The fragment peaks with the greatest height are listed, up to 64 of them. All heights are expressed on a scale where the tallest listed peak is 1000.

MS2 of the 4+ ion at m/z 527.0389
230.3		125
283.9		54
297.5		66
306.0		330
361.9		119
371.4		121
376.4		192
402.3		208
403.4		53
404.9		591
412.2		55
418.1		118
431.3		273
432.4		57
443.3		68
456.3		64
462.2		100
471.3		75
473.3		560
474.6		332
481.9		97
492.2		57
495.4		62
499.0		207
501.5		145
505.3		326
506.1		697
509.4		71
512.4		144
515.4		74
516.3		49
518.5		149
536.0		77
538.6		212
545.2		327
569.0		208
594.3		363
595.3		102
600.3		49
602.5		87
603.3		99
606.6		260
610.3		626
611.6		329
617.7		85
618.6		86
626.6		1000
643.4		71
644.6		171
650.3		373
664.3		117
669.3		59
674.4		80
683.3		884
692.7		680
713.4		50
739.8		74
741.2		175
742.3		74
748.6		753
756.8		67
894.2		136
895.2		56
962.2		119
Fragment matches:
  626.6 b8^2
  748.6 b10^2
  692.7 y10^2
  610.3 y5
  404.9 y8^3
  473.3 y4
  594.3 b4
  545.2 b11^3
  431.3 b3
  606.6 y8^2 or b13^3
  402.3 y3
  569.0 b12^3
  741.2 y6
  644.6 b14^3
  371.4 y6^2
  664.3 y9^2
  595.3 b4+i
  462.2 y10^3
  742.3 y6+i
  432.4 b3+i
  403.4 y3+i
First choice: (+229.16)-GSGYQGDK(+229.16)IMHAINR
Match probability: 99%
Next best: nothing close
Mods: a TMT 6/10/11-plex tag on the N-terminus and a TMT 6/10/11-plex tag on K8 | Formula: C85[13C]8H151N25[15N]2O26S | Calculated monoisotopic mass: 2104.1253 Da | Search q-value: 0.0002 | Protein: Dipeptidyl peptidase 4 (DPP4, P27487) | Protein positions: 582-596 | Observed mass: 2104.126 Da

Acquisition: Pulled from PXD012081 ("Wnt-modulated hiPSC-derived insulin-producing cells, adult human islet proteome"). Taxon: Homo sapiens. The sample: run type: fraction series; material: hiPSC-derived pancreatic endocrine cells and adult pancreatic islets (mixed in TMT pool); extract: basic pH reversed-phase peptide fraction. Protein cleavage by trypsin. Note that the data were acquired on Orbitrap Fusion with CID fragmentation. Fragments were measured at unit resolution, so match them within 0.5 m/z.